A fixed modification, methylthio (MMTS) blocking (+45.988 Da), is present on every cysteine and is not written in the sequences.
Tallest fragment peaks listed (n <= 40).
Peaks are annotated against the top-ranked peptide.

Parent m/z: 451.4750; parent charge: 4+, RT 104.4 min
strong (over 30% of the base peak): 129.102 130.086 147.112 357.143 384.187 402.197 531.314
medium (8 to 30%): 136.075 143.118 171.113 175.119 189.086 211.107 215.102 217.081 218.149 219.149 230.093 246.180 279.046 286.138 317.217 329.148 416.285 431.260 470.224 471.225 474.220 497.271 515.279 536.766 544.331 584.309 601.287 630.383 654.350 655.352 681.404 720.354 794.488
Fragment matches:
129.102 y1-H2O
130.086 y1-NH3
143.118 int. VA-CO
147.112 y1
171.113 int. VA
189.086 int. ES-CO
217.081 int. ES
218.149 y2
279.046 int. EC
317.217 y3
384.187 b4-H2O
402.197 b4
431.260 y4
497.271 b5-H2O
515.279 b5
536.766 y9++
601.287 y10++
681.404 y6
794.488 y7
Candidates, best first:
  KGESLSECELHLNVAK | 99%
Modifications: only the fixed ones | Bonds covered: 10 of 15 | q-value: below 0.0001 | Taxon: Saccharomyces cerevisiae | Residues the ladder does not order: K1-S4, C8-E9, H11-L12
Another precursor seems to contribute: FVKPCVVDVAVK, 3+, precursor 450.58. Ions: y2 246.180, y4 416.285, y5 531.314, y6 630.383, b6 720.354

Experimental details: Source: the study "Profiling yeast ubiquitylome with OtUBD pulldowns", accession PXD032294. Source organism: Saccharomyces cerevisiae. The sample: material: whole cell lysate, affinity pulldown eluate; medium: YPD; time: mid-exponential phase. For digestion, trypsin was used. Instrument: Q Exactive.